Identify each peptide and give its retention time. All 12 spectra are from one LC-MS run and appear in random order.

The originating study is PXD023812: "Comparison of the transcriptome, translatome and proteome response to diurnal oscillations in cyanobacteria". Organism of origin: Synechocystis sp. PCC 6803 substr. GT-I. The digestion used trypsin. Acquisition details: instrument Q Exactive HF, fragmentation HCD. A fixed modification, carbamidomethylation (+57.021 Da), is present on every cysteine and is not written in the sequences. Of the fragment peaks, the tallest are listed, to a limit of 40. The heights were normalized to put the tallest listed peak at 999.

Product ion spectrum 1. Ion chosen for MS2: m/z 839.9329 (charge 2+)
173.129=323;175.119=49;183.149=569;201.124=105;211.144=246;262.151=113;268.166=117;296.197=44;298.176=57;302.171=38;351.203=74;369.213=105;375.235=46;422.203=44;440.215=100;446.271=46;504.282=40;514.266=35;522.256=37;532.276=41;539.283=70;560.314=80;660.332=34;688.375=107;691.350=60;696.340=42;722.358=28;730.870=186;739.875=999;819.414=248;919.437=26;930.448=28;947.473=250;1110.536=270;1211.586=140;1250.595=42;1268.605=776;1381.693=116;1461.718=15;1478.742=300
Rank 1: TVPIGTYQMQNALSR, 0.99
Matched peaks:
y13^2: 739.875
y11: 1268.605
PI-28 internal: 183.149
a2: 173.129
y13: 1478.742
y9: 1110.536
y8: 947.473
y7: 819.414
PI internal: 211.144
y13-18^2: 730.870
y10: 1211.586
PIG internal: 268.166
y12: 1381.693
y2: 262.151
y6: 688.375
PIGT internal: 369.213
b2: 201.124
y5: 560.314
y12^2: 691.350
b3: 298.176
y1: 175.119
y3: 375.235
y4: 446.271
y11-18: 1250.595
PIGTY internal: 532.276
PIGTYQ internal: 660.332
y8-17: 930.448
y13-17: 1461.718
Eluted at 42.7 min

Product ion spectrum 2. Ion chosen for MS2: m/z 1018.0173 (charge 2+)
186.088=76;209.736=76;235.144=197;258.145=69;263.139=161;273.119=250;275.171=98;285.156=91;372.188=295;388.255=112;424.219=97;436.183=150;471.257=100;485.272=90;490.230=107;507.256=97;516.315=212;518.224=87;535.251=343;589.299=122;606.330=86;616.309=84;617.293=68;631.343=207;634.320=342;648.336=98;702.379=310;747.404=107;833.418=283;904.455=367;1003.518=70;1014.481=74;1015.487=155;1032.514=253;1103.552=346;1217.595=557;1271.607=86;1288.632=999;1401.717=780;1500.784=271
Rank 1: VYSGQVIANAQAMADQLQK, 0.99
Matched peaks:
y12: 1288.632
y13: 1401.717
y11: 1217.595
y8: 904.455
y10: 1103.552
b5: 535.251
b6: 634.320
y6: 702.379
SGQV internal: 372.188
y7: 833.418
y14: 1500.784
y9: 1032.514
SGQ internal: 273.119
y4: 516.315
y5: 631.343
a2: 235.144
b2: 263.139
y9-17: 1015.487
YSGQ internal: 436.183
y3: 388.255
b7: 747.404
y2: 275.171
a5: 507.256
GQV internal: 285.156
b5-17: 518.224
y12-17: 1271.607
b6-18: 616.309
GQ internal: 186.088
b10: 1003.518
y2-17: 258.145
b6-17: 617.293
Eluted at 49.5 min

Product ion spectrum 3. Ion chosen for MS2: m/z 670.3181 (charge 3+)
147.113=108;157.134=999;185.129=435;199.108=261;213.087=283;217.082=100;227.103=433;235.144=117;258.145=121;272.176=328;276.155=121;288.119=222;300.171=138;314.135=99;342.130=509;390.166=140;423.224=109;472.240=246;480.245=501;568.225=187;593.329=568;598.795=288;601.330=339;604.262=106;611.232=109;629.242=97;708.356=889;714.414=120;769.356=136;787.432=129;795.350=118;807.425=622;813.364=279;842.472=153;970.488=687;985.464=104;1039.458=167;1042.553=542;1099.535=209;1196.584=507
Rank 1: AIADTPDEPEYVDIGFEK, 0.99
Matched peaks:
a2: 157.134
y6: 708.356
y8: 970.488
y7: 807.425
y5: 593.329
PDE internal: 342.130
y10: 1196.584
y4: 480.245
b2: 185.129
EP internal: 227.103
y10^2: 598.795
PD internal: 213.087
b8: 813.364
TP internal: 199.108
b5: 472.240
ADT internal: 288.119
y9: 1099.535
PDEPE internal: 568.225
b10: 1039.458
PEY internal: 390.166
y13^2: 769.356
y2: 276.155
y2-18: 258.145
b8-18: 795.350
y3: 423.224
y1: 147.113
PEYVD internal: 604.262
DT internal: 217.082
DTP internal: 314.135
Eluted at 49.4 min

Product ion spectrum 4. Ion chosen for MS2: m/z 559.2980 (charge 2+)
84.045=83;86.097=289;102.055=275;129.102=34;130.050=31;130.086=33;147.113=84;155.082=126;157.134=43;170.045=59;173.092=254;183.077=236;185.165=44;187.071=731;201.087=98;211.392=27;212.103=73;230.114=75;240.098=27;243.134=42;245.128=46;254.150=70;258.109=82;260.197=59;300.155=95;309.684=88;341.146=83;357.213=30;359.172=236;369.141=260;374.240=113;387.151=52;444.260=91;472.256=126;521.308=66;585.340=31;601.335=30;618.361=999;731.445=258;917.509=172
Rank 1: EAGELPFNIK, 0.99
Matched peaks:
y5: 618.361
GE internal: 187.071
imm. L/I: 86.097
a1: 102.055
b4-18: 369.141
y6: 731.445
a2: 173.092
b2-18: 183.077
PFN internal: 359.172
y8: 917.509
LPFN internal: 472.256
y3: 374.240
b2: 201.087
GEL internal: 300.155
y5^2: 309.684
y1: 147.113
imm. E-18: 84.045
b3: 258.109
a3: 230.114
y4: 521.308
y2: 260.197
b4: 387.151
PF internal: 245.128
EL internal: 243.134
y1-18: 129.102
y1-17: 130.086
y3-17: 357.213
y5-17: 601.335
b3-18: 240.098
Eluted at 45.4 min

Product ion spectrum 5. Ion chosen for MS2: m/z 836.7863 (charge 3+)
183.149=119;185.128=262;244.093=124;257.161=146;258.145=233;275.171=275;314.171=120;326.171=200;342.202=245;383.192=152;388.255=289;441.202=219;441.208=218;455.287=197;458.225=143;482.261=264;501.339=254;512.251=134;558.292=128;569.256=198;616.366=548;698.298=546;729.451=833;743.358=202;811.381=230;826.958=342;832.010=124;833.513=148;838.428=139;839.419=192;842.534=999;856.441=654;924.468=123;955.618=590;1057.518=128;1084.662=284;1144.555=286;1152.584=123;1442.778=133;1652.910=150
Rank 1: AIESVENLPLDDQEILLDIIQK, 0.99
Matched peaks:
y7: 842.534
y6: 729.451
b8: 856.441
y8: 955.618
y5: 616.366
PLDDQE internal: 698.298
y14^2: 826.958
y3: 388.255
y9: 1084.662
y2: 275.171
b5-18: 482.261
b2: 185.128
y4: 501.339
LLD internal: 342.202
y2-17: 258.145
b7: 743.358
PLD internal: 326.171
PLDDQ internal: 569.256
ILLD internal: 455.287
b8-17: 839.419
b4-18: 383.192
y14: 1652.910
y2-18: 257.161
b8-18: 838.428
y12: 1442.778
EN internal: 244.093
b3: 314.171
Eluted at 70.9 min

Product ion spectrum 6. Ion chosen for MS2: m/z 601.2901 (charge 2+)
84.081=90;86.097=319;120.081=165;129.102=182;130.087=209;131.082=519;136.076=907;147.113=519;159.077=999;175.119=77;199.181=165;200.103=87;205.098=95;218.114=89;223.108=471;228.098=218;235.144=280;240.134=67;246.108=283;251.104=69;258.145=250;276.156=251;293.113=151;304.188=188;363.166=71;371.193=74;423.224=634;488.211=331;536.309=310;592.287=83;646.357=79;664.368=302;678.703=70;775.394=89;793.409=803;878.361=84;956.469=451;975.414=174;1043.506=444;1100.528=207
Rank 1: TGSYEQIFEK, 0.99
Matched peaks:
b2: 159.077
imm. Y: 136.076
y6: 793.409
y3: 423.224
a2: 131.082
y1: 147.113
SY-28 internal: 223.108
y7: 956.469
y8: 1043.506
imm. L/I: 86.097
y4: 536.309
y5: 664.368
b3: 246.108
y2: 276.156
y2-18: 258.145
b3-18: 228.098
y1-17: 130.087
y9: 1100.528
y1-18: 129.102
imm. F: 120.081
YE internal: 293.113
imm. K-17: 84.081
y6-18: 775.394
a3: 218.114
p-18^2: 592.287
y5-18: 646.357
EQI internal: 371.193
SY internal: 251.104
Eluted at 36.8 min

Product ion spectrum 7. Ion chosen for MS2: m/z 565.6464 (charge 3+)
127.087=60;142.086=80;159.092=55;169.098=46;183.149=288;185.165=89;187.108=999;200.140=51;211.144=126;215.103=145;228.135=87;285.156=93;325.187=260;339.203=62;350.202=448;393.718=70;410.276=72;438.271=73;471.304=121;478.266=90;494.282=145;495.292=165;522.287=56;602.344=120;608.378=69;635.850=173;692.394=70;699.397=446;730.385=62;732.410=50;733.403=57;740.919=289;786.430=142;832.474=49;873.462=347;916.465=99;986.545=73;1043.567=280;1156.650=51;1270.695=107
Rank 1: DVPINLGISSPMARPK, 0.99
Matched peaks:
a2: 187.108
y6^2: 350.202
y6: 699.397
y8: 873.462
y14^2: 740.919
PI-28 internal: 183.149
y10: 1043.567
PIN internal: 325.187
y12^2: 635.850
PINLG internal: 495.292
y14^3: 494.282
b2: 215.103
y7: 786.430
PI internal: 211.144
y4: 471.304
y5: 602.344
y12: 1270.695
NLG internal: 285.156
IN internal: 228.135
y9: 986.545
PINL internal: 438.271
y13^2: 692.394
y7^2: 393.718
PINLGI internal: 608.378
y10^2: 522.287
IN-28 internal: 200.140
y11: 1156.650
y14-17^2: 732.410
Eluted at 44.7 min

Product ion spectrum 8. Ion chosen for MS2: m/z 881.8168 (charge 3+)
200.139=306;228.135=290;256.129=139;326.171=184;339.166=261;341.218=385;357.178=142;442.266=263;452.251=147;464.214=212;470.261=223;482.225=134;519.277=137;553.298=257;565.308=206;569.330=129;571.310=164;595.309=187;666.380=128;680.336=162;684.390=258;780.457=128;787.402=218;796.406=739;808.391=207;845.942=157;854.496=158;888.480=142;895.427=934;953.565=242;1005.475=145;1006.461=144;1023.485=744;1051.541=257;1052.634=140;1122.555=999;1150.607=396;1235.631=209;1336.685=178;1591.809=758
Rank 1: NLLTEILGVVPGTTIVQSQDNYIR, 0.99
Matched peaks:
y9: 1122.555
y7: 895.427
y14: 1591.809
y8: 1023.485
y14^2: 796.406
b3: 341.218
a2: 200.139
b2: 228.135
b4: 442.266
b6: 684.390
b5-18: 553.298
b9: 953.565
PGTTI internal: 470.261
y14-18^2: 787.402
y10: 1235.631
y6: 808.391
y4: 565.308
y11: 1336.685
b5: 571.310
y5: 680.336
b8: 854.496
y15^2: 845.942
y8-18: 1005.475
y8-17: 1006.461
PGTT internal: 357.178
b10: 1052.634
PGT internal: 256.129
PGTTIV internal: 569.330
b6-18: 666.380
b7-17: 780.457
Eluted at 76.4 min

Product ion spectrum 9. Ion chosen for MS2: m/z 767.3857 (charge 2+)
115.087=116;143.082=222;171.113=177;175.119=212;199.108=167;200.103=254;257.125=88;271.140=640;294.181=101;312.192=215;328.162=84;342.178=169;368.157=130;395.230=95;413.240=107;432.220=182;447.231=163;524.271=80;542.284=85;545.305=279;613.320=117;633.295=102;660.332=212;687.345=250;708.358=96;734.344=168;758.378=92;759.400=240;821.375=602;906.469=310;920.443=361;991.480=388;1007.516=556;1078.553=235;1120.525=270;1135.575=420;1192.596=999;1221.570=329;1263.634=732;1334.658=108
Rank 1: AAQAGGATFVDIAADR, 0.99
Matched peaks:
y12: 1192.596
y13: 1263.634
b3: 271.140
y9: 1007.516
y11: 1135.575
y8: 906.469
y5: 545.305
AQ internal: 200.103
y14-18^2: 687.345
y7: 759.400
y10: 1078.553
b2: 143.082
y1: 175.119
y6: 660.332
y4: 432.220
b4: 342.178
a2: 115.087
p-18^2: 758.378
QAG internal: 257.125
AQAG internal: 328.162
Eluted at 41.2 min

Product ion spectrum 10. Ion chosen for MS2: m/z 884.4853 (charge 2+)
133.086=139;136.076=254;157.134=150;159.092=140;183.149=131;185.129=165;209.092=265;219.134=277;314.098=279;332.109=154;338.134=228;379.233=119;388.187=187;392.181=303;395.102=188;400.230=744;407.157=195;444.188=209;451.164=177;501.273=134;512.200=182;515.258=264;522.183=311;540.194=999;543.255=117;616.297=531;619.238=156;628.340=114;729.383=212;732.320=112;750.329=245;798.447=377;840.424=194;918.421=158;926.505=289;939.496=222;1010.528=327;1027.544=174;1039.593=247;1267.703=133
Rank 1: [Gln->pyro-Glu]-QLYLDLLQGLIDPQR, 0.99
Matched peaks:
y3: 400.230
b5: 616.297
y7: 798.447
b9-17: 1010.528
YLD internal: 392.181
y8: 926.505
y4: 515.258
imm. Y: 136.076
y9: 1039.593
b6: 729.383
b3: 388.187
b9: 1027.544
b4: 501.273
y11: 1267.703
y5: 628.340
Eluted at 93.1 min

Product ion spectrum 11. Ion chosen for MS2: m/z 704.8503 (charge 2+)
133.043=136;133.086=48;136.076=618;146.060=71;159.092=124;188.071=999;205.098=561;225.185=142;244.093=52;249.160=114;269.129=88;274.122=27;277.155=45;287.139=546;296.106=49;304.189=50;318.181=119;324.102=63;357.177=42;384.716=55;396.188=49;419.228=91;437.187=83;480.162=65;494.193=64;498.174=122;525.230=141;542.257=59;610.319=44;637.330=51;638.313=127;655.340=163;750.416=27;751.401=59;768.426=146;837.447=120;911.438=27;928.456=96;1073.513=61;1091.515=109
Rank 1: QGIGGEILCYIW, 0.99
Matched peaks:
imm. Y: 136.076
y1: 205.098
b7: 655.340
b8: 768.426
b6-17: 525.230
imm. C(cam): 133.043
b7-17: 638.313
imm. W: 159.092
y2: 318.181
YI-28 internal: 249.160
b10: 1091.515
b9: 928.456
LCY internal: 437.187
CY internal: 324.102
b10-18: 1073.513
b6: 542.257
b8-17: 751.401
GGE internal: 244.093
b7-18: 637.330
b5-17: 396.188
CY-28 internal: 296.106
YI internal: 277.155
IGGE internal: 357.177
b9-17: 911.438
b8-18: 750.416
LC internal: 274.122
Eluted at 76.0 min

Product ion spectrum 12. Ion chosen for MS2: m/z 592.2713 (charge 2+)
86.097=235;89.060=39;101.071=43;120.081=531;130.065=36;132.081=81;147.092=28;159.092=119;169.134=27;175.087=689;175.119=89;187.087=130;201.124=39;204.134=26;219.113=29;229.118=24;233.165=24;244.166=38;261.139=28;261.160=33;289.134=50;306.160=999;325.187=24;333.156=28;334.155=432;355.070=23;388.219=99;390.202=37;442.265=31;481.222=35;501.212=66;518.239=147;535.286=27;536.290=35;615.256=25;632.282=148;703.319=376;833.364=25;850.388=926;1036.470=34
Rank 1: FWFANPDMR, 0.99
Matched peaks:
y2: 306.160
y7: 850.388
imm. F: 120.081
b2: 334.155
y6: 703.319
y5: 632.282
y4: 518.239
imm. W: 159.092
y1: 175.119
y4-17: 501.212
y2-17: 289.134
b3: 481.222
y8: 1036.470
FA internal: 219.113
FAN internal: 333.156
y7-17: 833.364
y5-17: 615.256
Eluted at 50.6 min